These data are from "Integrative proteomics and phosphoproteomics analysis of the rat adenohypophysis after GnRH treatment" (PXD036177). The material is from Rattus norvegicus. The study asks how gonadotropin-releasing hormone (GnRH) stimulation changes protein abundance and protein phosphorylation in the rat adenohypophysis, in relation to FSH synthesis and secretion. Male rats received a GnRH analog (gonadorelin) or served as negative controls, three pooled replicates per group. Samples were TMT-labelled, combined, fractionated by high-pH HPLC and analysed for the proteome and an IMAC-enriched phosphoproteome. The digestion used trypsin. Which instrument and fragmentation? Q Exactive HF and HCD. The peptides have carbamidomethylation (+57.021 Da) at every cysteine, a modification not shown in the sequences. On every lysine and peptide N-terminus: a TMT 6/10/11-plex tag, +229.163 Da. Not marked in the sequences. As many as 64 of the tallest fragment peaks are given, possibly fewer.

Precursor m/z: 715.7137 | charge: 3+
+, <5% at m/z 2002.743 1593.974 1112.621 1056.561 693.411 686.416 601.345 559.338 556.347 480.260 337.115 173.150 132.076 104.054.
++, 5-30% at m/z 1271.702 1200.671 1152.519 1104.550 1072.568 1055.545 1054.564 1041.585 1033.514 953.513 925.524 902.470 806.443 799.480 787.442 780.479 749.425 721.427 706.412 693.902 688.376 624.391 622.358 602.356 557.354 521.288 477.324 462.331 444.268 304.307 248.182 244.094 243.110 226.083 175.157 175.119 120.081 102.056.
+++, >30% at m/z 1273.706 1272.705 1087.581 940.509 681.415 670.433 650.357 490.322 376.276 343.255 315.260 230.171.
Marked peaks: [(175.119, "y1 +R"), (601.345, "y5"), (688.376, "y6 +S"), (787.442, "y7 +V"), (902.470, "y8 +D"), (1033.514, "y9 +M"), (1104.550, "y10 +A"), (444.268, "b2 +VD"), (557.354, "b3 +I"), (670.433, "b4 +L"), (799.480, "b5 +E"), (1041.585, "b7 +NQ"), (1112.621, "b8 +A"), (102.056, "E immonium"), (104.054, "M immonium"), (230.171, "whole tag")]
Candidate: VDILENQAMDVSNQLAR (prob. 0.99)
Observed mass: 2144.119 Da